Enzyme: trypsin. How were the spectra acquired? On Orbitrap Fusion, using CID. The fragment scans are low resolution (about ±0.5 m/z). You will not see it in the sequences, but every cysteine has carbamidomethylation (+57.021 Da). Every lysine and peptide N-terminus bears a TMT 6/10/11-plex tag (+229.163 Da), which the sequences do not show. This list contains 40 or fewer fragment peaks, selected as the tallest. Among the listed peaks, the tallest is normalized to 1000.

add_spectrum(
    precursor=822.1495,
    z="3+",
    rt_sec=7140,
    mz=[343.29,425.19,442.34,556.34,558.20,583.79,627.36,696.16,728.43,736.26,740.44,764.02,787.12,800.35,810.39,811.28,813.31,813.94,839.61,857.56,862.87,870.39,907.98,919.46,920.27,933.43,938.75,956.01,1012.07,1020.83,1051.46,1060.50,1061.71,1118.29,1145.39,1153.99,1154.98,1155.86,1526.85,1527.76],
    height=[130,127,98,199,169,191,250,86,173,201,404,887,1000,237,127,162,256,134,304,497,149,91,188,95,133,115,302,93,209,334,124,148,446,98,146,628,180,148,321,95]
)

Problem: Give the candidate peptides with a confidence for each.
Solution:
- LVNAIVVPTKQFAAESYR (firm)

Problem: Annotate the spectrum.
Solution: b1 343.29, y3 425.19, b2 442.34, b3 556.34, b4 627.36, b5 740.44, y11^2 764.02, y12^2 813.31, b6 839.61, y13^2 862.87, y14^2 919.46, b7 938.75, b14^2 956.01, b15^2 1020.83, y17^2 1061.71, y11 1526.85, y11 isotope 1527.76

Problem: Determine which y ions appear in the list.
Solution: y3, y11, y12, y13, y14 and y17.

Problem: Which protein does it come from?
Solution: Uncharacterized protein (PAPYR_78, A0ABQ8UZS9), residues 4 to 21.